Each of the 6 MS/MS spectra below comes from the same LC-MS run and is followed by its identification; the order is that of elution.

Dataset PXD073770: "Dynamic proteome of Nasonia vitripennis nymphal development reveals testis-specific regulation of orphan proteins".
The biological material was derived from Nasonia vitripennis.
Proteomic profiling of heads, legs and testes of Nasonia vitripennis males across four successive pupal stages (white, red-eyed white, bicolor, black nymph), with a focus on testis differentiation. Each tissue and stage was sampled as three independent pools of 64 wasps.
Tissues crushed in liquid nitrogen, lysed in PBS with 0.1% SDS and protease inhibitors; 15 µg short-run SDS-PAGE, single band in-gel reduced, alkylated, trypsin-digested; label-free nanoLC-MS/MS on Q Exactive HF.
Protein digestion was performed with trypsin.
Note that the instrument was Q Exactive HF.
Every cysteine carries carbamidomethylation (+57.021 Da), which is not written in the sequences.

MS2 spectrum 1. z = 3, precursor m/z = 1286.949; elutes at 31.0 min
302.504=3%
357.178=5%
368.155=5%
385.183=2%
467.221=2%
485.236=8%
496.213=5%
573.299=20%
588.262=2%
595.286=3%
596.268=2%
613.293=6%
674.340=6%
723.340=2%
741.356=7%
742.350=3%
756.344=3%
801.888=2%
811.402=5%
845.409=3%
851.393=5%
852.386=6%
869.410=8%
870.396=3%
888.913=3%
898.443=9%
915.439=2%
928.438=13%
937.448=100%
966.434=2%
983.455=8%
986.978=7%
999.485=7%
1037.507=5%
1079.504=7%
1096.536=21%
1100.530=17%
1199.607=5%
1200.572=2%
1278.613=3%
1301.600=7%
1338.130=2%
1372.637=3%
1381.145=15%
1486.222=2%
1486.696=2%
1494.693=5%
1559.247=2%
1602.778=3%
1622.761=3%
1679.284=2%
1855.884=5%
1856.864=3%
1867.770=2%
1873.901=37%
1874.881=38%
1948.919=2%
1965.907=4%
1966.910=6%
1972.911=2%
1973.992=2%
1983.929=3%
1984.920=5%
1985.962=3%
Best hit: VEQQQQQNISTDQQQTVPSSSTQSVTTSHTPNSQK selected as M+2, good
Residues the ladder does not order: V1-Q3, S10-Q15, S21-S24, P31-Q34
Fragment matches: 357.178 (b3) | 385.183 (internal QQQ) | 467.221 (b4-H2O) | 485.236 (b4) | 573.299 (y5) | 588.262 (internal PSSSTQ) | 595.286 (b5-H2O) | 596.268 (b5-NH3) | 613.293 (b5) | 674.340 (y6) | 723.340 (b6-H2O) | 741.356 (b6) | 801.888 (y15^2+) | 811.402 (y7) | 845.409 (y16^2+) | 851.393 (b7-H2O) | 852.386 (b7-NH3) | 869.410 (b7) | 888.913 (y17^2+) | 898.443 (y8) | 928.438 (y18-H2O^2+) | 937.448 (y18^2+) | 966.434 (b8-NH3) | 983.455 (b8) | 986.978 (y19^2+) | 999.485 (y9) | 1037.507 (y20^2+) | 1079.504 (b9-NH3) | 1096.536 (b9) | 1100.530 (y10) | 1199.607 (y11) | 1278.613 (y24-NH3^2+) | 1372.637 (y26-NH3^2+) | 1381.145 (y26^2+) | 1486.222 (y28-NH3^2+) | 1494.693 (y28^2+) | 1602.778 (y15) | 1622.761 (y30^2+) | 1855.884 (b34^2+) | 1856.864 (y18-NH3) | 1873.901 (y18) | 1965.907 (b17-H2O) | 1966.910 (b17-NH3) | 1983.929 (b17) | 1984.920 (b17 isotope)

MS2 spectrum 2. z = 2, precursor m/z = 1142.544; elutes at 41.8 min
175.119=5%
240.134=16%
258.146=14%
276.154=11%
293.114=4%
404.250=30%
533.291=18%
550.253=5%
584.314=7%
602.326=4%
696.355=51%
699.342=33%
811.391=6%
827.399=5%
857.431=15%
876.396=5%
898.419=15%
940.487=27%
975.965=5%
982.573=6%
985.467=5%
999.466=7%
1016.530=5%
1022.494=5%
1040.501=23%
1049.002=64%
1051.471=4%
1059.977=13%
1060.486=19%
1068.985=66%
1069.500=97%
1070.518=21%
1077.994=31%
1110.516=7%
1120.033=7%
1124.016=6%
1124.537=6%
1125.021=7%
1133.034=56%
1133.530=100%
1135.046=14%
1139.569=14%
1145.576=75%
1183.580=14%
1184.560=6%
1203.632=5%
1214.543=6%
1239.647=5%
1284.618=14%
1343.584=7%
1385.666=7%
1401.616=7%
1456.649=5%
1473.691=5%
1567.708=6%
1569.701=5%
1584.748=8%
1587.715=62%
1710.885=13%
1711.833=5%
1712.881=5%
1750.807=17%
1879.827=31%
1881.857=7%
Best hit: ADQLRDQIENTTSDYEKEK selected as M+1, firm
Source protein: Heat shock protein 60 (100114031, A0A7M7G1E7)
Residues: 368-386
Residues the ladder does not order: A1-D2, Q3-R5
Fragment matches: 258.146 (y2-H2O) | 276.154 (y2) | 293.114 (internal YE) | 404.250 (y3) | 533.291 (y4) | 550.253 (internal YEKE) | 584.314 (b5) | 696.355 (y5) | 699.342 (b6) | 811.391 (y6) | 827.399 (b7) | 898.419 (y7) | 940.487 (b8) | 975.965 (y16-H2O^2+) | 999.466 (y8) | 1040.501 (y17-NH3^2+) | 1049.002 (y17^2+) | 1059.977 (b18-H2O^2+) | 1060.486 (b18-NH3^2+) | 1068.985 (b18^2+) | 1133.034 (parent-H2O^2+) | 1133.530 (parent-NH3^2+) | 1183.580 (b10) | 1214.543 (y10) | 1284.618 (b11) | 1343.584 (y11) | 1385.666 (b12) | 1567.708 (y13-NH3) | 1569.701 (b14-H2O) | 1584.748 (y13) | 1587.715 (b14) | 1750.807 (b15) | 1879.827 (b16)

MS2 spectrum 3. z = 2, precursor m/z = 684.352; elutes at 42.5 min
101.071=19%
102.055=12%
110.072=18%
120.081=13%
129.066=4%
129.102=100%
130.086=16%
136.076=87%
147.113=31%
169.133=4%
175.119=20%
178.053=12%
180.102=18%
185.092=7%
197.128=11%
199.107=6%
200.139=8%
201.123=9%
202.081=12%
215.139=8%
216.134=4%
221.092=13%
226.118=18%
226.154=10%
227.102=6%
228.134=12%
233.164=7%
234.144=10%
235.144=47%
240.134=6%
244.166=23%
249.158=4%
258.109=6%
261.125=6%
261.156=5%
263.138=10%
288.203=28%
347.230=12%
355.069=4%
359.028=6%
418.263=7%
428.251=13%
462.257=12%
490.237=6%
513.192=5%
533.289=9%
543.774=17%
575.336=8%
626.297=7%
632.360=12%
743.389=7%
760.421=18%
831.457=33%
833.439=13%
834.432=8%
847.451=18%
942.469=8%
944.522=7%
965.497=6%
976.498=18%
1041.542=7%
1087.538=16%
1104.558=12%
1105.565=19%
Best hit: YVQESNALDLSK selected as M+1, firm
Source protein: Nuclear RNA export factor 1 (A0A7M7G1K2)
Residues: 225-236
Residues the ladder does not order: Y1-V2, N6-A7
Fragment matches: 101.071 (immonium Q) | 102.055 (immonium E) | 129.102 (y1-H2O) | 130.086 (y1-NH3) | 136.076 (immonium Y) | 147.113 (y1) | 216.134 (y2-H2O) | 234.144 (y2) | 235.144 (a2) | 263.138 (b2) | 347.230 (y3) | 462.257 (y4) | 543.774 (y10-H2O^2+) | 575.336 (y5) | 743.389 (y7-NH3) | 760.421 (y7) | 847.451 (y8) | 976.498 (y9) | 1087.538 (y10-NH3) | 1104.558 (y10) | 1105.565 (y10 isotope)

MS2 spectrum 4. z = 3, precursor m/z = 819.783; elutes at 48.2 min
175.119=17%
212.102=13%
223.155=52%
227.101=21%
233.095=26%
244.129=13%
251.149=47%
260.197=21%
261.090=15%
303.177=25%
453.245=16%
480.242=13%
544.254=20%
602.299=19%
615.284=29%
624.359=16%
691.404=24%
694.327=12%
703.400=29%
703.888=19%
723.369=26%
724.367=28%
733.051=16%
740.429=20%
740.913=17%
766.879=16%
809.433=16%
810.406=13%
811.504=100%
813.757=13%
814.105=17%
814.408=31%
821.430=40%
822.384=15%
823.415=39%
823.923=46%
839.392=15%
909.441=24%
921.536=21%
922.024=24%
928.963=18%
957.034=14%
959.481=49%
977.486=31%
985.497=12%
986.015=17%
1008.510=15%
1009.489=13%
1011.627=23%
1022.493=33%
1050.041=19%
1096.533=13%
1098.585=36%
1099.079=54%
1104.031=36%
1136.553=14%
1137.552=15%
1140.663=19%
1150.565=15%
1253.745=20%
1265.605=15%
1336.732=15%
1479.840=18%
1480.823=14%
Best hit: KDYHAPKHPELESIPNLQVIK selected as M+1, firm
Source protein: Plectin/eS10 N-terminal domain-containing protein (100117021, A0A7M7LIT0)
Residues: 25-45
Residues the ladder does not order: K1-D2, Y3-H4, P6-H8, P9-E10, P15-N16, Q18-V19, I20-K21
Fragment matches: 212.102 (internal PN) | 227.101 (b2-NH3) | 244.129 (b2) | 260.197 (y2) | 453.245 (internal PNLQ) | 480.242 (b8-H2O^2+) | 544.254 (b4) | 602.299 (b10^2+) | 615.284 (b5) | 694.327 (b6-H2O) | 723.369 (b12^2+) | 740.429 (y13^2+) | 766.879 (b13^2+) | 811.504 (y7) | 813.757 (parent-NH3^3+) | 814.408 (b14-H2O^2+) | 823.415 (b14^2+) | 823.923 (b14^2+ isotope) | 921.536 (y16^2+) | 928.963 (b16^2+) | 957.034 (y17^2+) | 959.481 (b8-H2O) | 977.486 (b8) | 985.497 (b17^2+) | 1011.627 (y9) | 1098.585 (y19-NH3^2+) | 1099.079 (b19^2+) | 1140.663 (y10) | 1253.745 (y11) | 1479.840 (y13)

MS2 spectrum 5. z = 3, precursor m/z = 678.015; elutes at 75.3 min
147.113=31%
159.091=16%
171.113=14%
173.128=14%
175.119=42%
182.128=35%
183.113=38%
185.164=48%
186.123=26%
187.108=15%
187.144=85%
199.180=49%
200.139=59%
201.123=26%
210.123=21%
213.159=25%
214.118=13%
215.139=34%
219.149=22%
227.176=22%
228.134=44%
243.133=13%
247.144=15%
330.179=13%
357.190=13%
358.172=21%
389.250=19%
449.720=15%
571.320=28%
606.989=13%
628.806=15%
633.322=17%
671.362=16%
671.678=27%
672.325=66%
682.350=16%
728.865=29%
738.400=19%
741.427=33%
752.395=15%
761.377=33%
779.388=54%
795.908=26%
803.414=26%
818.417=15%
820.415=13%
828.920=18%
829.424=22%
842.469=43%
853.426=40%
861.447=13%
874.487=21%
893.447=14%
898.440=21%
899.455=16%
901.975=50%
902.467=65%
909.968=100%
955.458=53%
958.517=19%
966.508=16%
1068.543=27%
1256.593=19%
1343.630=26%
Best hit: QVFVTLSGMLGHQEDITR selected as M+1, firm
Source protein: DAD domain-containing protein (A0A7M7M662)
Residues: 2409-2426
Residues the ladder does not order: Q1-V2, G8-M9, E14-D15, I16-T17
Fragment matches: 171.113 (internal LG) | 173.128 (internal VT-CO) | 175.119 (y1) | 183.113 (internal VT-H2O) | 186.123 (y3-H2O^2+) | 187.144 (internal TL-CO) | 200.139 (a2) | 201.123 (internal VT) | 210.123 (b2-H2O) | 215.139 (internal TL) | 219.149 (internal VF-CO) | 228.134 (b2) | 247.144 (internal VF) | 357.190 (b3-H2O) | 358.172 (b3-NH3) | 389.250 (y3) | 449.720 (y7^2+) | 628.806 (y11^2+) | 633.322 (y5) | 671.678 (parent-H2O^3+) | 672.325 (y12^2+) | 728.865 (y13^2+) | 761.377 (y6) | 779.388 (y14^2+) | 820.415 (y15-NH3^2+) | 828.920 (y15^2+) | 829.424 (y15^2+ isotope) | 893.447 (y16-H2O^2+) | 898.440 (y7) | 955.458 (y8) | 1068.543 (y9) | 1256.593 (y11) | 1343.630 (y12)

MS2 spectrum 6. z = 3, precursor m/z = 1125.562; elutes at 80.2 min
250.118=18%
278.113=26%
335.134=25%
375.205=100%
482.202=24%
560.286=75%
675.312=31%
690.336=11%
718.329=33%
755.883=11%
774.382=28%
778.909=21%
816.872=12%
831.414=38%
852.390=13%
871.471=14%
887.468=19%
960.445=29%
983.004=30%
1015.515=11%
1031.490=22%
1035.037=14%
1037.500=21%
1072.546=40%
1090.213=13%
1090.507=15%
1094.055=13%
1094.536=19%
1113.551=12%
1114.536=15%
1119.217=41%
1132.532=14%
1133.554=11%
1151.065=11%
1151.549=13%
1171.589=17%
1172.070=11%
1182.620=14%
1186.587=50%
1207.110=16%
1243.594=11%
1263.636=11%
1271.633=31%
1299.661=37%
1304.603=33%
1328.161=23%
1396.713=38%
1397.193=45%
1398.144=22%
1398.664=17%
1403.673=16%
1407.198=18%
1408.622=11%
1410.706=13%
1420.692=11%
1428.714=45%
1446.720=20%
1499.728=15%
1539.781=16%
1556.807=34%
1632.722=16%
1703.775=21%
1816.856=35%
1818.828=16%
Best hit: NYGFVHLEATGDVNDAIKELNGQIVDGQPMK selected as M+2, firm
Residues the ladder does not order: N1-Y2, G11-D12, N14-D15, G27-Q28, P29-K31
Fragment matches: 250.118 (a2) | 278.113 (b2) | 335.134 (b3) | 375.205 (y3) | 482.202 (b4) | 560.286 (y5) | 675.312 (y6) | 690.336 (a6) | 718.329 (b6) | 774.382 (y7) | 778.909 (y14^2+) | 816.872 (b15^2+) | 831.414 (b7) | 852.390 (b16^2+) | 887.468 (y8) | 960.445 (b8) | 1015.515 (y9) | 1031.490 (b9) | 1035.037 (y19^2+) | 1037.500 (b19^2+) | 1072.546 (y10) | 1094.055 (b20^2+) | 1114.536 (b10-H2O) | 1119.217 (parent-NH3^3+) | 1132.532 (b10) | 1151.065 (b21^2+) | 1171.589 (y22^2+) | 1186.587 (y11) | 1207.110 (y23^2+) | 1243.594 (b23^2+) | 1271.633 (y24^2+) | 1299.661 (y12) | 1304.603 (b12) | 1328.161 (y25^2+) | 1396.713 (y26^2+) | 1398.664 (b26-NH3^2+) | 1403.673 (b13) | 1407.198 (b26^2+) | 1410.706 (y13-H2O) | 1428.714 (y13) | 1499.728 (b28^2+) | 1539.781 (y14-NH3) | 1556.807 (y14) | 1632.722 (b15) | 1703.775 (b16) | 1816.856 (b17)